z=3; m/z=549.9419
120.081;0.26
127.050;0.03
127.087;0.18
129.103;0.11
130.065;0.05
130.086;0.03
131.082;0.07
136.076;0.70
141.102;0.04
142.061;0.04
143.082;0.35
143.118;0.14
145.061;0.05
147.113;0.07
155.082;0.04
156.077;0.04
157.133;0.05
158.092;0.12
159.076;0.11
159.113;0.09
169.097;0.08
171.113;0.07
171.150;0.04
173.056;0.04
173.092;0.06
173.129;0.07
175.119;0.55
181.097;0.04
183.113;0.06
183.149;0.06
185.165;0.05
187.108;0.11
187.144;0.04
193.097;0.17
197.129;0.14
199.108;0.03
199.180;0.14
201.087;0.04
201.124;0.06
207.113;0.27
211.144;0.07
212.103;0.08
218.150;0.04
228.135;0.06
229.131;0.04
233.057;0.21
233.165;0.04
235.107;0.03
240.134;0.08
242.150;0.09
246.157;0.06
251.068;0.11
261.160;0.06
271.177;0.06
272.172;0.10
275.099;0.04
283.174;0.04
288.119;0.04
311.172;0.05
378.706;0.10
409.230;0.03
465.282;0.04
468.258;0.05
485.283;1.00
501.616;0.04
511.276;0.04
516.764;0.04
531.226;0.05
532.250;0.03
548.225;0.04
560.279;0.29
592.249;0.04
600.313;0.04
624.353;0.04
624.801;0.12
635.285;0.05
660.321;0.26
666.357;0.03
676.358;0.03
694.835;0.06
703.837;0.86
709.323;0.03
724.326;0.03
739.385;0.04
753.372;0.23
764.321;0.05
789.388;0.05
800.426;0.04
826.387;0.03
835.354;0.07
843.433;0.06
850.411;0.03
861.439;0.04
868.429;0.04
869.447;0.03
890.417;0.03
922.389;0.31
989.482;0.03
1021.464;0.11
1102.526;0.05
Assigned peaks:
175.12 → y1 +R
246.16 → y2 +A
485.28 → y5 +PAA
600.31 → y6 +D
378.71 → y7^2 +R
516.76 → y9^2 +FE
560.28 → y10^2 +S
624.80 → y11^2 +E
660.32 → y12^2 +A
703.84 → y13^2 +S
753.37 → y14^2 +V
143.08 → b2 +AA
242.15 → b3 +V
158.09 → y1-NH3
229.13 → y2-NH3
468.26 → y5-NH3
739.39 → y7-NH3
868.43 → y8-NH3
1102.53 → y10-NH3
694.84 → y13-H2O^2
311.17 → b4-H2O
131.08 → internal SA-CO
141.10 → internal PA-CO
143.12 → internal AV-CO
159.08 → internal SA
159.11 → internal VS-CO
169.10 → internal PA
171.11 → internal AV
173.09 → internal AE-CO
187.11 → internal VS
201.09 → internal AE
207.11 → internal SF-CO
235.11 → internal SF
240.13 → internal PAA
288.12 → internal SAE
120.08 → Imm-F
Best match: AAVSAESFERDPAAAR
Probability: 99%
Modifications: none
Formula: C69H110N22O25
Monoisotopic mass: 1646.8012 Da
Precursor mass error: +1.6 ppm
Cleavages seen: 11 of 15
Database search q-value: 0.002
From protein: Ubiquitin-like modifier-activating enzyme ATG7 (PTSG_03857, F2U5K9)
Position in protein: 57-72
Species: Salpingoeca rosetta
Measured neutral mass: 1646.804 Da
Residues whose order the peaks leave open: F8-E9, P12-A14

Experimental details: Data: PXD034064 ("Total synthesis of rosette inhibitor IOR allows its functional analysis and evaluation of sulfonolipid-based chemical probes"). Peptides were produced with trypsin as the protease.